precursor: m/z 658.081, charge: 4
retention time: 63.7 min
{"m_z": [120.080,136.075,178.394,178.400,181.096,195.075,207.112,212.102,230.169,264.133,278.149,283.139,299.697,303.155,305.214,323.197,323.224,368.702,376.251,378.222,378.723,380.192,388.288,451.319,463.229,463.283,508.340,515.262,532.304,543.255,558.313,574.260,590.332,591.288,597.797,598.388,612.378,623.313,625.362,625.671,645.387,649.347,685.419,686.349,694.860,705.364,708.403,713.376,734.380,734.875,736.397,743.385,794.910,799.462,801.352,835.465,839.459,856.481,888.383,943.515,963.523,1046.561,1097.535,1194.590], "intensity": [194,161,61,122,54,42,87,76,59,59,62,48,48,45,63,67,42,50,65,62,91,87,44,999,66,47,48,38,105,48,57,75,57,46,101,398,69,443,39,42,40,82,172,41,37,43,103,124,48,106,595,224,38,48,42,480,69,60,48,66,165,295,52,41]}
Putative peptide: (tmtpro)-ASC(cam)LVQT(ph)PPGQYSGNSFK(tmtpro)
Match probability: 0.99
Competing matches: none close
Modifications: a TMTpro tag on the N-terminus, carbamidomethylation on C3, phosphorylation on T7 and a TMTpro tag on K18; Chemical formula: C100[13C]14H180N25[15N]4O37PS; Matched intensity: 69%; Bond coverage: 14 of 17; Source protein: Cell division cycle 7-related protein kinase (CDC7, O00311); Residues: 497-514; Protein's organism: Homo sapiens; Precursor neutral mass: 2628.295 Da; Stretches of unproven order: P9-Y12
Identified fragments:
imm. F: 120.080
imm. Y: 136.075
internal PGQ: 283.139
y(2)^2+: 299.697
tag ion: 305.214
b(1): 376.251
internal PPGQ: 380.192
y(1): 451.319
b(2): 463.283
internal PPGQY: 543.255
y(2): 598.388
b(3): 623.313
y(3): 685.419
y(10)-NH3^2+: 686.349
y(10)^2+: 694.860
a(4): 708.403
y(11)-H2O^2+: 734.380
y(11)-NH3^2+: 734.875
b(4): 736.397
y(11)^2+: 743.385
y(4): 799.462
b(5): 835.465
y(5)-NH3: 839.459
y(5): 856.481
y(6): 943.515
b(6): 963.523
b(7)-H3PO4: 1046.561

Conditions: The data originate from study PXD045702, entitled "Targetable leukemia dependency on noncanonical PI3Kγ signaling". In terms of species, the sample is from Homo sapiens. Recorded for this sample: extract: phosphopeptide enrichment (Fe-NTA). Proteolytic enzyme: trypsin. Measured on Orbitrap Fusion Lumos (HCD).